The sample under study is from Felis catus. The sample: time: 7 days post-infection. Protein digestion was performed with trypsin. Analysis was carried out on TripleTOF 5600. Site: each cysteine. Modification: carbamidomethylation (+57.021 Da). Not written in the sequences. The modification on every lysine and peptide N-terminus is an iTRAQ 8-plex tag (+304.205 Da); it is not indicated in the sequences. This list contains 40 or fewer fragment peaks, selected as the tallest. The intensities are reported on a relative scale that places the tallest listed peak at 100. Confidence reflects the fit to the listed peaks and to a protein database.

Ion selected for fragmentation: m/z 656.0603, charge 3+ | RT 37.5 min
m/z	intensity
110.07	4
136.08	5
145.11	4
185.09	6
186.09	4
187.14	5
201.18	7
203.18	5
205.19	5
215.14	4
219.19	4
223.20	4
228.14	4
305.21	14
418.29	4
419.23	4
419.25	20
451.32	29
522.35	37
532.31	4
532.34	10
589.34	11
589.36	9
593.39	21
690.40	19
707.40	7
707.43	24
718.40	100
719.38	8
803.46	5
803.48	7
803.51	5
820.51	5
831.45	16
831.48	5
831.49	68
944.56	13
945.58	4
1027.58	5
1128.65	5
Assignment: NLGELITTLNAAK (0.99)
Chemical formula: C73[13C]14H152N22[15N]2O26
Calculated monoisotopic mass: 1965.1720 Da
Intensity explained: 71%
Bonds covered: 11 of 12
Precursor neutral mass: 1965.159 Da
Fragment ions: [(419.25, "b1"), (451.32, "y1"), (522.35, "y2"), (532.34, "b2"), (589.36, "b3"), (593.39, "y3"), (690.40, "y4-NH3"), (707.43, "y4"), (718.40, "b4"), (803.48, "y5-NH3"), (820.51, "y5"), (831.49, "b5"), (944.56, "b6"), (1027.58, "b7-H2O"), (1128.65, "b8-H2O")]